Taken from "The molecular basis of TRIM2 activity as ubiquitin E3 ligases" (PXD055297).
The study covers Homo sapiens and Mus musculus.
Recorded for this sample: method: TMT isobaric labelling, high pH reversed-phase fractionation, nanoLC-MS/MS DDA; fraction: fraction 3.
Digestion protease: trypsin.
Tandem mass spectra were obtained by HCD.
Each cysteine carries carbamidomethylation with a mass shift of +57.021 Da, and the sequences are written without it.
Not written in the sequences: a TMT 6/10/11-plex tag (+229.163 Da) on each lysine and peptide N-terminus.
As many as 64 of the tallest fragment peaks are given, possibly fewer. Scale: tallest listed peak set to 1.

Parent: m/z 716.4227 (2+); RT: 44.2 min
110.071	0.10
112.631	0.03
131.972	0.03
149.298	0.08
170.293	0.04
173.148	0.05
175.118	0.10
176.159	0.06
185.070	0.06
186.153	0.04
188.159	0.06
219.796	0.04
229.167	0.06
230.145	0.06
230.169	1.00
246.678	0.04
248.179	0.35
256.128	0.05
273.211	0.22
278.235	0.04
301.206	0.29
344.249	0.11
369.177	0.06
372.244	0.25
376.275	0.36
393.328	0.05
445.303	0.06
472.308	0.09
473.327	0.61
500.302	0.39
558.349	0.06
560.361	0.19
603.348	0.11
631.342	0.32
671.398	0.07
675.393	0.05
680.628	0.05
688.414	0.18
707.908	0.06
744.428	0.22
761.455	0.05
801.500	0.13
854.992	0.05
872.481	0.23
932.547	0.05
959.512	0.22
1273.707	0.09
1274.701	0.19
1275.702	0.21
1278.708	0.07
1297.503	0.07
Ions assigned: [(230.169, "whole tag"), (273.211, "a1+"), (301.206, "b1+"), (344.249, "a2+"), (372.244, "b2+"), (376.275, "y1+"), (472.308, "a3+"), (473.327, "y2+"), (500.302, "b3+"), (560.361, "y3+"), (603.348, "a4+"), (631.342, "b4+"), (671.398, "y4-NH3+"), (688.414, "y4+"), (707.908, "parent-NH3++"), (744.428, "b5+"), (801.500, "y5+"), (872.481, "b6+"), (932.547, "y6+"), (959.512, "b7+")]
Top candidate: AAQMLQSPK 99%
Modified residues: only the fixed ones
Calculated mass: 1430.8321 Da
Share of listed intensity explained: 68%
Bond coverage: 8 of 8
From protein: U3 small nucleolar RNA-associated protein 25 homolog (Utp25, Q8BTT6)
Protein positions: 754-762
Protein's organism: Mus musculus
Observed mass: 1430.831 Da
Order taken from the database: none